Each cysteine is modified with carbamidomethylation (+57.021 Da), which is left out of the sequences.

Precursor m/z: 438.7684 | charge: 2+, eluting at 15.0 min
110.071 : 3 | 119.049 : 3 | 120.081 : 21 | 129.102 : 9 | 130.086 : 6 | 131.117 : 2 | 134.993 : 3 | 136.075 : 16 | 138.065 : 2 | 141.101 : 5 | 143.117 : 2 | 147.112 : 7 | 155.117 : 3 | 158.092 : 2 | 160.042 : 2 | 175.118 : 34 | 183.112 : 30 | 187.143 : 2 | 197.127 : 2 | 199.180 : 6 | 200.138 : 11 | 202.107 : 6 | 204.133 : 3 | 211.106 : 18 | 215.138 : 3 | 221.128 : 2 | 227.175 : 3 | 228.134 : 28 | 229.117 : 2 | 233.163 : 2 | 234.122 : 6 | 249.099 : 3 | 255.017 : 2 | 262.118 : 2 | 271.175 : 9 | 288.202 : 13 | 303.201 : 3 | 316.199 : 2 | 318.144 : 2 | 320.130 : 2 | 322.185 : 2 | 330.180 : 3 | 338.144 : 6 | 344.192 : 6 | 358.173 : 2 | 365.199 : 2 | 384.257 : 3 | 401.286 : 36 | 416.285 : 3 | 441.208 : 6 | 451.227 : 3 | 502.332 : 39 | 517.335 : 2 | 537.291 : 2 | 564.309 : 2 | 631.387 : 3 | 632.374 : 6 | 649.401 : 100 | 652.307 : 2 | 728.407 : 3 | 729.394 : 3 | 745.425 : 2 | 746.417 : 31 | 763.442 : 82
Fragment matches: 175.118: y1, 288.202: y2, 401.286: y3, 502.332: y4, 649.401: y5, 763.442: y6, 228.134: b2, 158.092: y1-NH3, 271.175: y2-NH3, 384.257: y3-NH3, 631.387: y5-H2O, 632.374: y5-NH3, 316.199: y5-H2O^2, 746.417: y6-NH3, 211.106: b2-NH3, 358.173: b3-NH3, 200.138: a2, 187.143: int TL-CO, 197.127: int TL-H2O, 199.180: int LL-CO, 215.138: int TL, 227.175: int LL, 234.122: int NF-CO, 262.118: int NF, 120.081: imm(F)
Match: INFTLLR (prob. 99%)
Mods: none | Formula: C41H69N11O10 | Calculated mass: 875.5229 Da | Explained intensity: 74% | Bonds covered: 6 of 6 | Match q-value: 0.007 | From protein: Uncharacterized protein (DDB_G0272550, Q559I6) | Location: 350-356

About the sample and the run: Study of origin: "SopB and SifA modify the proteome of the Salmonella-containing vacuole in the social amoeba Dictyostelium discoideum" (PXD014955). The study covers Dictyostelium discoideum and Salmonella enterica subsp. enterica serovar Typhimurium str. 14028S. Sample details: fraction: gel slice 5. For digestion, trypsin was used. The spectra come from Q Exactive, and fragmentation was by HCD.